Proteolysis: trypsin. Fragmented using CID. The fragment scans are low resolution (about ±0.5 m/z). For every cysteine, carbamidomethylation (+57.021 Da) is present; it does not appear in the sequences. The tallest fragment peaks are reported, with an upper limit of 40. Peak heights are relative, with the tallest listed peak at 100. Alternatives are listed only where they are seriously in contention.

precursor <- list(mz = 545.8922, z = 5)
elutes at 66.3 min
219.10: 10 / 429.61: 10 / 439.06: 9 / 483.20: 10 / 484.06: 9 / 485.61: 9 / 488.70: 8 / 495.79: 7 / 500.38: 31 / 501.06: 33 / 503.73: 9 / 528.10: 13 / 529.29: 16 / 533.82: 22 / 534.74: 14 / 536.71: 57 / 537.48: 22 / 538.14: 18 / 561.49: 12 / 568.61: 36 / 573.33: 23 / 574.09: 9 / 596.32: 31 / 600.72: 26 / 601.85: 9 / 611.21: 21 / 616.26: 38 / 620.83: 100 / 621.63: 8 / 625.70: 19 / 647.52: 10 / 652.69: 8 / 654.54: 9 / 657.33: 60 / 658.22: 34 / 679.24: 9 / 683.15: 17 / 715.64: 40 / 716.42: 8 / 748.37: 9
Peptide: VFVHVPSEISAHEVEEIGVEHLLR (0.90)
Modifications: none
Molecular formula: C123H193N33O37
Precursor error: +0.4 ppm
Matched intensity: 16%
Bond coverage: 6 of 23
Precursor neutral mass: 2724.425 Da
Order taken from the database: V1-H4, S7-E8, I9-H12, V14-R24
Fragment matches:
* 219.10 = a2
* 483.20 = b4
* 495.79 = b9-H2O 2+
* 611.21 = y16 3+
* 647.52 = y11 2+
* 652.69 = b12 2+
* 679.24 = b6
* 683.15 = y18 3+
* 715.64 = y19 3+